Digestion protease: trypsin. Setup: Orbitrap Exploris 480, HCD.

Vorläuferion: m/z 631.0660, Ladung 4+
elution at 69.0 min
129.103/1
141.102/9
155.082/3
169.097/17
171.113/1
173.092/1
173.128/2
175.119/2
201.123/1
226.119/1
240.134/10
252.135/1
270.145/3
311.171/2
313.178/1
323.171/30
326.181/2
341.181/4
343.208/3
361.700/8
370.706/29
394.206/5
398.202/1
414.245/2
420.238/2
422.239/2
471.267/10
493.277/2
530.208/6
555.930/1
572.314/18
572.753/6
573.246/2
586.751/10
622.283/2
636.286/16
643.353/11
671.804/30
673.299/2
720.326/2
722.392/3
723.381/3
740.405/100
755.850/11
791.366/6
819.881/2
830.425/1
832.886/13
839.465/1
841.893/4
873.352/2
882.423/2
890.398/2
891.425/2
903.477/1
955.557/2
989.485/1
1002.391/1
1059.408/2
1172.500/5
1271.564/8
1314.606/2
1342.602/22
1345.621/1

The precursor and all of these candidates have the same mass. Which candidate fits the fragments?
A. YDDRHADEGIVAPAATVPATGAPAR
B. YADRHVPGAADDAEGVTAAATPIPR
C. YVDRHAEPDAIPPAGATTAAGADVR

Option A. The b and y ion matches total 25 for A, 1 for B and 2 for C.

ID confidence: secure, 99%
Matched peaks: 740.405 y8; 671.804 b12 2+; 370.706 y8 2+; 1342.602 b12; 572.314 y6; 169.097 internal AP; 636.286 b11 2+; 832.886 b16-H2O 2+; 643.353 y7; 755.850 b14 2+; 586.751 b10 2+; 471.267 y5; 240.134 internal APA; 141.102 internal AP-CO; 361.700 y8-H2O 2+; 1271.564 b11; 791.366 b15 2+; 530.208 b9 2+; 1172.500 b10; 341.181 internal PAAT; 841.893 b16 2+; 270.145 internal PAT; 722.392 y8-H2O; 155.082 internal AT-H2O; 723.381 y8-NH3; 343.208 y3; 720.326 b13 2+; 175.119 y1; 326.181 y3-NH3; 1059.408 b9; 882.423 b17-H2O 2+; 414.245 y4; 420.238 y9 2+; 311.171 internal APAA; 173.128 internal TV-CO; 891.425 b17 2+; 1314.606 a12; 873.352 b7; 839.465 y9; 226.119 internal GAP; 1002.391 b8; 252.135 internal PAT-H2O; 398.202 internal PATGA; 173.092 internal AT; 171.113 internal GI; 201.123 internal TV